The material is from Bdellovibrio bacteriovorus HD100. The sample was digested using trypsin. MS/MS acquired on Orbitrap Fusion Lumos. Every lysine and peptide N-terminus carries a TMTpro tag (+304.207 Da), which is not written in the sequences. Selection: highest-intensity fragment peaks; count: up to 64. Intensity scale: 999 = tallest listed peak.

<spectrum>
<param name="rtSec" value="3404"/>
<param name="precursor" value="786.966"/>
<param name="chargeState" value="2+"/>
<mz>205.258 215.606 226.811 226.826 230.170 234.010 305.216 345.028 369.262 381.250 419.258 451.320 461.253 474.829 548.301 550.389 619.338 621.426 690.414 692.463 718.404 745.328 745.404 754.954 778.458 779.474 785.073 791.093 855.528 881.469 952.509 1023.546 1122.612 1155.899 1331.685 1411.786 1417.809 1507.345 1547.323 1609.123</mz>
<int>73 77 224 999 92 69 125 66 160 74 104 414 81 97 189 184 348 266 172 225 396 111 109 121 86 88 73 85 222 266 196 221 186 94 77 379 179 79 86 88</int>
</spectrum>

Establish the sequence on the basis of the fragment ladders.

The neutral mass is 1571.917 Da for the 2+ precursor at m/z 786.966.

y series read C-terminus first; origin at water plus a proton (19.018):
y1 451.320: +432.302 = K(+304.21)
y2 550.389: +99.069 = V
y3 621.426: +71.037 = A
y4 692.463: +71.037 = A
y5 855.528: +163.065 = Y
From the last y ion to the intact peptide (MH+): 717.40 = a stretch that the mass alone does not identify

b ions, from the N-terminus, starting at a proton (1.007):
b1 419.258: +418.251 = N with the terminal +304.21
b2 548.301: +129.043 = E
b3 619.338: +71.037 = A
b4 718.404: +99.066 = V
b5 881.469: +163.065 = Y
b6 952.509: +71.040 = A
b7 1023.546: +71.037 = A
b8 1122.612: +99.066 = V
The last b ion falls 432.30 short of MH+ minus water, which corresponds to K(+304.21)

The matched sequence, NEAVYAAVK, has a theoretical mass of 1571.917 Da.

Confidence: 99%
Matched peaks:
  305.216 tag ion
  419.258 b1
  451.320 y1
  548.301 b2
  550.389 y2
  619.338 b3
  621.426 y3
  690.414 a4
  692.463 y4
  718.404 b4
  778.458 p-NH3 2+
  855.528 y5
  881.469 b5
  952.509 b6
  1023.546 b7
  1122.612 b8